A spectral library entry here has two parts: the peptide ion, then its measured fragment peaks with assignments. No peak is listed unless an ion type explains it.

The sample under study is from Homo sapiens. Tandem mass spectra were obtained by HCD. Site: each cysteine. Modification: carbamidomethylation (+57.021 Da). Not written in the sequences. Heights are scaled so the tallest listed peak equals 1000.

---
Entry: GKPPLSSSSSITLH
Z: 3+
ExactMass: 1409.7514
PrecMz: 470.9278
Mz: [110.072, 147.077, 156.078, 157.062, 169.098, 173.130, 175.073, 183.150, 186.125, 201.125, 211.147, 266.151, 269.163, 276.661, 284.162, 298.178, 302.173, 308.199, 320.178, 363.207, 370.211, 380.234, 389.207, 395.232, 476.292, 482.266, 483.296, 493.317, 570.329, 580.350, 604.324, 613.329, 639.349, 657.361, 667.381, 744.393, 754.413, 831.421, 918.460]
rel: [200, 108, 1000, 51, 72, 80, 131, 73, 404, 46, 48, 44, 247, 51, 51, 47, 46, 192, 47, 98, 410, 79, 45, 133, 81, 56, 253, 118, 294, 115, 51, 179, 48, 269, 99, 140, 53, 64, 52]
ann: ["imm. H", "int(SS-CO)", "y1", "int(SS-H2O)", "b2-NH3", "int(LS-CO)", "int(SS)", "int(PL-CO)", "b2", "int(LS)", "int(PL)", "b3-NH3", "y2", "y5-H2O++", "int(SIT-H2O)", "int(PLS)", "int(SIT)", "int(PPL)", "y6-H2O++", "b4-NH3", "y3", "b4", "int(SSIT)", "int(PPLS)", "b5-NH3", "int(PPLSS)", "y4", "b5", "y5", "b6", "y12-H2O++", "y12++", "y6-H2O", "y6", "b7", "y7", "b8", "y8", "y9"]
Match probability: 99%

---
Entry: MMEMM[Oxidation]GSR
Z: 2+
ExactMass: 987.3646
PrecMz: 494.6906
Mz: [104.053, 157.109, 175.119, 233.096, 235.093, 261.090, 262.151, 263.088, 319.172, 392.131, 402.209, 429.167, 466.208, 533.250, 597.249, 662.293, 708.281, 726.291, 793.334, 857.332]
rel: [814, 21, 170, 36, 763, 92, 31, 222, 142, 139, 104, 34, 134, 294, 373, 836, 51, 1000, 319, 456]
ann: ["imm. M", "y1-H2O", "y1", "int(ME-CO)", "a2", "int(ME)", "y2", "b2", "y3", "b3", "y4-CH4SO", "y7++", "y4", "y5-CH4SO", "y5", "y6-CH4SO", "y6-H2O", "y6", "y7-CH4SO", "y7"]
Match probability: 99%

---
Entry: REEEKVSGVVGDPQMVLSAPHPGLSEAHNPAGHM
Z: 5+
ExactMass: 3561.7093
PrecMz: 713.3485
Mz: [110.071, 226.118, 235.118, 244.129, 272.124, 287.118, 343.201, 344.140, 357.160, 417.689, 507.767, 512.229, 517.910, 544.237, 547.937, 557.304, 557.804, 580.960, 581.292, 626.274, 643.323, 659.306, 672.334, 709.949, 747.370, 755.882, 760.038, 771.402, 776.359, 811.882, 812.388, 821.399, 855.398, 870.934, 911.941, 961.472, 997.497, 1317.604]
rel: [246, 573, 474, 83, 68, 162, 66, 71, 179, 83, 77, 819, 70, 270, 242, 105, 105, 173, 217, 322, 795, 277, 208, 87, 100, 1000, 193, 180, 856, 166, 202, 807, 760, 269, 747, 490, 79, 310]
ann: ["imm. H", "int(PQ)", "int(PH)", "int(VSG)", "int(VGD)", "y2", "int(VSGV)", "y3", "int(PQM)", "y8++", "b9++", "y5", "y15+++", "b4", "b15+++", "b10++", "b10++ M+1", "b16+++", "b16+++ M+1", "y6", "b12++", "y13++", "b5", "p-NH3^5", "b14-NH3++", "b14++", "y22+++", "b6", "y15++", "y16++", "b15-H2O++", "b15++", "y17++", "b16++", "y18++", "y19++", "b9-NH3", "y13"]
Match probability: 99%